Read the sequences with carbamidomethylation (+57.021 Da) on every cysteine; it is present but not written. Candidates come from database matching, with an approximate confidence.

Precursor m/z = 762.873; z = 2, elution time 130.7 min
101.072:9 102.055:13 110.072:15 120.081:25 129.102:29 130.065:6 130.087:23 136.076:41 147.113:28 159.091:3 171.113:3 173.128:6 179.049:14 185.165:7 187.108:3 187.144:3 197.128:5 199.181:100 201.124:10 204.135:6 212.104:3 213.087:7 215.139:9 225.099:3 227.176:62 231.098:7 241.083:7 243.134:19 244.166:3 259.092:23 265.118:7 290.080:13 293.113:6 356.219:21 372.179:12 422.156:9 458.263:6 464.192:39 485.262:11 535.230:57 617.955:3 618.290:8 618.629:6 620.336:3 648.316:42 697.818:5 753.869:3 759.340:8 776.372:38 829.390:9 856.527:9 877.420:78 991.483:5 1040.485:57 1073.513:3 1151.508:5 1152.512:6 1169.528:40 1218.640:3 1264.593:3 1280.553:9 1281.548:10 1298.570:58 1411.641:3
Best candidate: LLEEYTQLAREC
ID confidence: 0.99
Modified residues: only the fixed ones | Protein: Deaminated glutathione amidase (NIT1, Q86X76) | Residues: 109-120 | Species: Homo sapiens | Order not fixed by the main ion series: Y5-T6, Q7-L8, R10-E11
Assignments: [(199.181, "a(2)"), (227.176, "b(2)"), (1298.570, "y(10)"), (1040.485, "y(8)"), (535.230, "y(4)"), (136.076, "imm Y"), (1169.528, "y(9)"), (464.192, "y(3)"), (776.372, "y(6)"), (259.092, "internal-EE"), (356.219, "b(3)"), (243.134, "internal-LE"), (179.049, "y(1)"), (290.080, "y(2)-H2O"), (102.055, "imm E"), (372.179, "internal-LEE"), (485.262, "b(4)"), (1281.548, "y(10)-NH3"), (215.139, "internal-LE-CO"), (101.072, "imm Q"), (422.156, "internal-EEY"), (1280.553, "y(10)-H2O"), (759.340, "y(6)-NH3"), (231.098, "internal-EE-CO"), (265.118, "internal-YT"), (241.083, "internal-EE-H2O"), (293.113, "internal-EY"), (1152.512, "y(9)-H2O isotope"), (1151.508, "y(9)-H2O"), (697.818, "y(11)-NH3 2+"), (753.869, "parent-H2O 2+"), (1411.641, "y(11)")]

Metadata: Origin (species): Homo sapiens. Sample conditions: method: Q Exactive, LC-MS/MS. Method used for fragmentation: HCD.